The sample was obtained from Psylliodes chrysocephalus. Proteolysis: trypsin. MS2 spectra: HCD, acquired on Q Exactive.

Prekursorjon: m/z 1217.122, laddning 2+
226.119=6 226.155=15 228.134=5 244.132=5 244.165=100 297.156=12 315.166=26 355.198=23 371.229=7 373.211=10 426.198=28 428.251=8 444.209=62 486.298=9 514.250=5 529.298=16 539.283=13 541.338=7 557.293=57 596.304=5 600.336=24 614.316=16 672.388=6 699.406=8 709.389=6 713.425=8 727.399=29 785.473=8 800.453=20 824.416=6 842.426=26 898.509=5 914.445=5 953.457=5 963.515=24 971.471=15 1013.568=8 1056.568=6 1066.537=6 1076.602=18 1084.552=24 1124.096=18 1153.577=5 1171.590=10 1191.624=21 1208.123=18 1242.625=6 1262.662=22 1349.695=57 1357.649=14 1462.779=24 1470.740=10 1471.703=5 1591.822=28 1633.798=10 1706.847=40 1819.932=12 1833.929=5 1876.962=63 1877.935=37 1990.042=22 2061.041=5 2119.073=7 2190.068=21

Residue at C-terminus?
The residue is lysine (K).

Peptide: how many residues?
Peptide length = 22 residues.

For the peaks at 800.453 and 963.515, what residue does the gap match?
Peak-to-peak difference 163.062; matches tyrosine (Y), residue mass 163.063.

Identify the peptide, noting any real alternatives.
ADKEIGLDELSADIYSLNLEPK
Match confidence: 99%

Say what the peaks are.
y2-18 226.16 | int(LN) 228.13 | y2 244.17 | b3-18 297.16 | b3 315.17 | y3-18 355.20 | int(KEI) 371.23 | y3 373.21 | b4-18 426.20 | int(KEIG) 428.25 | b4 444.21 | y4 486.30 | a5 529.30 | b5-18 539.28 | b5 557.29 | b6-18 596.30 | y5 600.34 | b6 614.32 | a7 699.41 | b7-18 709.39 | y6 713.43 | b7 727.40 | y7 800.45 | b8-18 824.42 | b8 842.43 | b9-18 953.46 | y8 963.52 | b9 971.47 | b10-18 1066.54 | y9 1076.60 | b10 1084.55 | y20^2+ 1124.10 | b11-18 1153.58 | b11 1171.59 | y10 1191.62 | precursor-18^2+ 1208.12 | b12 1242.63 | y11 1262.66 | y12 1349.70 | b13 1357.65 | y13 1462.78 | b14 1470.74 | y14 1591.82 | b15 1633.80 | y15 1706.85 | y16 1819.93 | b17 1833.93 | y17 1876.96 | y18 1990.04 | b19 2061.04 | y19 2119.07 | b20 2190.07

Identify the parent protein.
Pyruvate dehydrogenase E1 component subunit alpha (PSYICH_LOCUS2013, A0A9P0CGI7), residues 354 to 375.